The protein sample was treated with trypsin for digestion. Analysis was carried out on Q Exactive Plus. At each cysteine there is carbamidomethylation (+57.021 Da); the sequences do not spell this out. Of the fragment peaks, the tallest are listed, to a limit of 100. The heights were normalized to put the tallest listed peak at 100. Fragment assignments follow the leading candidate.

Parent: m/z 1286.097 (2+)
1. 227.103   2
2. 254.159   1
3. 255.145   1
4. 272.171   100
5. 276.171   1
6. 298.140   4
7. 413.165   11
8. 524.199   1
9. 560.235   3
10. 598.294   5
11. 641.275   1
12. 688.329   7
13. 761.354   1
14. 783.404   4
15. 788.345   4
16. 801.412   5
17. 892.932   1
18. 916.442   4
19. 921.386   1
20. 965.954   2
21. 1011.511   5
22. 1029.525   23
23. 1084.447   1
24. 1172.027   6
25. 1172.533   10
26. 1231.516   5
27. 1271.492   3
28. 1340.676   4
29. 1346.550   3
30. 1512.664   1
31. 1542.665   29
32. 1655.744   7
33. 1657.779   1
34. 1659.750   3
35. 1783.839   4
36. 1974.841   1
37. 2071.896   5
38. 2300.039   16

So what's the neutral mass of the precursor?
2570.179 Da = 2 × (m/z − 1.00728).

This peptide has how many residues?
Its length is 21 residues.

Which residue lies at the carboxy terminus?
The residue is arginine (R).

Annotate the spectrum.
EP internal 227.103 | y2-H2O 254.159 | y2-NH3 255.145 | y2 272.171 | FK internal 276.171 | PEA internal 298.140 | PEAD internal 413.165 | PEADF internal 560.235 | y5 598.294 | b6 641.275 | PEADFK internal 688.329 | y6 761.354 | b7 788.345 | b8 916.442 | y7 921.386 | y15²⁺ 965.954 | b9-H2O 1011.511 | b9 1029.525 | y8 1084.447 | y19²⁺ 1172.027 | y19²⁺+i 1172.533 | y9 1231.516 | b12 1340.676 | y10 1346.550 | y12 1542.665 | y13 1655.744 | y14 1783.839 | b19 2300.039

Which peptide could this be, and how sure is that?
  VEPEADFKLPVDFYCYPNDPR: 0.99

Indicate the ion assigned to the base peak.
What appears at m/z 272.171 is y2, namely the last 2 residues (PR), charge 1+.

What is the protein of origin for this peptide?
Uncharacterized protein (NEZAVI_LOCUS6972, A0A9P0H7W1), residues 60 to 80.

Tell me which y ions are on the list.
y2, y5, y6, y7, y8, y9, y10, y12, y13, y14, y15 and y19.

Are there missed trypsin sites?
After K8; 1 in total.